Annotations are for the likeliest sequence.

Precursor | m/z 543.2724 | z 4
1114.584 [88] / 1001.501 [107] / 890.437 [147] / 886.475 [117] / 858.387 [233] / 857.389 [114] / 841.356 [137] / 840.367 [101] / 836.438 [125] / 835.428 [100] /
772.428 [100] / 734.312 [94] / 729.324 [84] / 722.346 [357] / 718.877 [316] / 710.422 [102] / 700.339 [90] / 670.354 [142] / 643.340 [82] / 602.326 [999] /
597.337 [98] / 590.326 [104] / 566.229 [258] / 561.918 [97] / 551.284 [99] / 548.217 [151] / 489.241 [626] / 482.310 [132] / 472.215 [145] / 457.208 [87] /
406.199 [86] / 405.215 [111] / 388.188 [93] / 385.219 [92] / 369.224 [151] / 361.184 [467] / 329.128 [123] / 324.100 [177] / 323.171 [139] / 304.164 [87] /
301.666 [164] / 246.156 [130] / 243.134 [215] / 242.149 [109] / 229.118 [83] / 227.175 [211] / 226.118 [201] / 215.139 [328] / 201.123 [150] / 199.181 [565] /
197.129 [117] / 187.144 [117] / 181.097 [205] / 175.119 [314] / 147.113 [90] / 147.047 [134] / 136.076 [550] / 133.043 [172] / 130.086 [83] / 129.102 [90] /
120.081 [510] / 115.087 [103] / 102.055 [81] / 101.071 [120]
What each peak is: 175.119 is y1, 304.164 is y2, 361.184 is y3, 181.097 is y3++, 489.241 is y4, 602.326 is y5, 301.666 is y5++, 772.428 is y7, 886.475 is y8, 1001.501 is y9, 1114.584 is y10, 670.354 is y12++, 718.877 is y13++, 243.134 is b2, 406.199 is b3, 566.229 is b4, 734.312 is b6, 472.215 is y4-NH3, 388.188 is b3-H2O, 548.217 is b4-H2O, 102.055 is a1, 215.139 is a2, 199.181 is int. II-CO, 201.123 is int. ID-CO, 226.118 is int. PQ, 227.175 is int. II, 229.118 is int. ID, 242.149 is int. QI, 323.171 is int. PPQ, 324.100 is int. YC(cam), 329.128 is int. C(cam)PA, 551.284 is int. PPQID, 101.071 is immonium Q, 133.043 is immonium C(cam), 136.076 is immonium Y
Proposed peptide: EIYC(cam)PAPPQIDNGIIQGER
How sure: 99%
Modifications: carbamidomethylation on C4
Mass error: +3.7 ppm
Intensity explained: 67%
From protein: Complement decay-accelerating factor (CD55, P08174)
Residues: 222-240
Stretches of unproven order: E1-I2, P5-A6, P8-Q9, G13-I14

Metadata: Sample: Homo sapiens. Digestion of the proteins employed trypsin. Which fragmentation method? HCD.